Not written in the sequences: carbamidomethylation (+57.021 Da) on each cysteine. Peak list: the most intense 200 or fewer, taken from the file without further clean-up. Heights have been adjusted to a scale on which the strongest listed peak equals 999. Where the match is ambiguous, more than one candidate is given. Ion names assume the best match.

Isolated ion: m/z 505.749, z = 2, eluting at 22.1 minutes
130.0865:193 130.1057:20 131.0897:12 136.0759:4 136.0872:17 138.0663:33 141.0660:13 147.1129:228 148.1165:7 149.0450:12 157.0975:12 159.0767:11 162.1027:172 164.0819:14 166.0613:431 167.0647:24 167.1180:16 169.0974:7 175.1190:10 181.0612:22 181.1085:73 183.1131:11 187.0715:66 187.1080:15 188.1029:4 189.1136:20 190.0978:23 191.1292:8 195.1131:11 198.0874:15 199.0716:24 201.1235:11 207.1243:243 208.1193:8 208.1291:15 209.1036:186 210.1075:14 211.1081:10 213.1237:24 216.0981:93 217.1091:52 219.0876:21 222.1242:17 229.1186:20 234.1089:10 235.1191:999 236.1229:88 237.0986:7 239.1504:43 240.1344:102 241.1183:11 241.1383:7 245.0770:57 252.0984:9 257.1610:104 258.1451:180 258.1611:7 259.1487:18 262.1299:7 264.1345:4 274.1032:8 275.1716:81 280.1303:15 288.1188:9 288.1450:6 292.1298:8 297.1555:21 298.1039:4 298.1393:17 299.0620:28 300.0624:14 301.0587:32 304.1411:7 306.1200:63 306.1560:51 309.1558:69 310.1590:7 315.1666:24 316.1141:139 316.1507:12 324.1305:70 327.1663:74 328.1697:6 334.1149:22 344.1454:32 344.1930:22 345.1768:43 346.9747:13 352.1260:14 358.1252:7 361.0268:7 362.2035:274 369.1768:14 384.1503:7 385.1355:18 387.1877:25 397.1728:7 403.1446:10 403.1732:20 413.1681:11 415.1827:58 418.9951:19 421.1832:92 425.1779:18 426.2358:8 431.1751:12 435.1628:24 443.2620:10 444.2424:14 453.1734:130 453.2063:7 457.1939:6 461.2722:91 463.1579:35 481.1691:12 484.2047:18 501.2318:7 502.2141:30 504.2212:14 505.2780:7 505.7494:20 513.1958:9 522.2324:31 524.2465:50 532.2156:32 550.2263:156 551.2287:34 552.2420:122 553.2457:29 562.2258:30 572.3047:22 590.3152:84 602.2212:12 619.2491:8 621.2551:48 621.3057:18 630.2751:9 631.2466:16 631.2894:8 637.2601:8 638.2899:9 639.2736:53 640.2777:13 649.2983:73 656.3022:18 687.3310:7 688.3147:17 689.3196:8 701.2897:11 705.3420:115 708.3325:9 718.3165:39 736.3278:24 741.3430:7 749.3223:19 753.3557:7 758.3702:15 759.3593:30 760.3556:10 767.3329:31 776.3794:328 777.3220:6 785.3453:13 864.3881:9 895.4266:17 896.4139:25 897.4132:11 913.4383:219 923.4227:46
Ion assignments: 147.1129 (y1), 275.1716 (y2), 362.2035 (y3), 461.2722 (y4), 590.3152 (y5), 705.3420 (y6), 776.3794 (y7), 913.4383 (y8), 235.1191 (b2), 306.1560 (b3), 421.1832 (b4), 550.2263 (b5), 649.2983 (b6), 736.3278 (b7), 864.3881 (b8), 130.0865 (y1-NH3), 257.1610 (y2-H2O), 258.1451 (y2-NH3), 344.1930 (y3-H2O), 345.1768 (y3-NH3), 443.2620 (y4-H2O), 444.2424 (y4-NH3), 572.3047 (y5-H2O), 687.3310 (y6-H2O), 688.3147 (y6-NH3), 758.3702 (y7-H2O), 759.3593 (y7-NH3), 895.4266 (y8-H2O), 896.4139 (y8-NH3), 217.1091 (b2-H2O), 288.1450 (b3-H2O), 403.1732 (b4-H2O), 532.2156 (b5-H2O), 631.2894 (b6-H2O), 718.3165 (b7-H2O), 207.1243 (a2), 522.2324 (a5), 708.3325 (a7), 505.7494 (prec++), 159.0767 (internal AD-CO), 169.0974 (internal VS-H2O), 181.1085 (internal HA-CO), 187.0715 (internal AD), 187.1080 (internal VS), 188.1029 (internal SQ-CO), 198.0874 (internal SQ-H2O), 201.1235 (internal EV-CO), 209.1036 (internal HA), 211.1081 (internal EV-H2O), 216.0981 (internal SQ), 229.1186 (internal EV), 245.0770 (internal DE), 297.1555 (internal VSQ-H2O), 298.1039 (internal ADE-H2O), 298.1393 (internal EVS-H2O), 315.1666 (internal VSQ), 316.1141 (internal ADE), 316.1507 (internal EVS), 324.1305 (internal HAD), 344.1454 (internal DEV), 415.1827 (internal ADEV), 431.1751 (internal DEVS), 453.1734 (internal HADE), 131.0897 (y1-NH3 isotope), 148.1165 (y1 isotope), 208.1291 (a2 isotope), 210.1075 (internal HA isotope), 236.1229 (b2 isotope), 259.1487 (y2-NH3 isotope), 551.2287 (b5 isotope), 689.3196 (y6-NH3 isotope), 760.3556 (y7-NH3 isotope), 897.4132 (y8-NH3 isotope)
Candidates:
1. PHADEVSQK - firm, 99%
PTMs: none
Molecular formula: C42H67N13O16
Backbone bonds with an ion: 8 of 8
Species: Equus caballus
Specificity: one end was not made by the enzyme
Residues the ladder does not order: none

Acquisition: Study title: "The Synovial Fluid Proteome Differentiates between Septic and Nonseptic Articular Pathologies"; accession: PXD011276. The biological material was derived from Equus caballus. Recorded for this sample: material: synovial fluid; health: healthy; collection: post mortem, abattoir; extract: ProteoMiner low-abundance protein enrichment, on-bead tryptic digest. The peptides come from proteins digested with trypsin. Mass spectrometer used: Q Exactive.